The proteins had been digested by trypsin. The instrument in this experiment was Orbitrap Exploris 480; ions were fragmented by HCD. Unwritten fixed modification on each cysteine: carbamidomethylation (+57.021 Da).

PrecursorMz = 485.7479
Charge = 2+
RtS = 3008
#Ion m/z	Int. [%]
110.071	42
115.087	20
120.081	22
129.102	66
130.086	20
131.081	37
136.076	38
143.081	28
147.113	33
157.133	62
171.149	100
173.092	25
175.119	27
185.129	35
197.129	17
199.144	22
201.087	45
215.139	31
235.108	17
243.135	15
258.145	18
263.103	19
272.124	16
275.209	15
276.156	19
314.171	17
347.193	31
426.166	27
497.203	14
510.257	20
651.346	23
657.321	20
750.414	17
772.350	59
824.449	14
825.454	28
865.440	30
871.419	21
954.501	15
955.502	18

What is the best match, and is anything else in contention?
VVDFYAEK
Confidence: high

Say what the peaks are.
ion	m/z
a2	171.15
y1-H2O	129.10
y6	772.35
imm. Y	136.08
y1	147.11
y3	347.19
DFY internal	426.17
imm. F	120.08
b2	199.14
y7	871.42
y5	657.32
y1-NH3	130.09
y4	510.26
y2	276.16
y2-H2O	258.15
b3	314.17
DFYA internal	497.20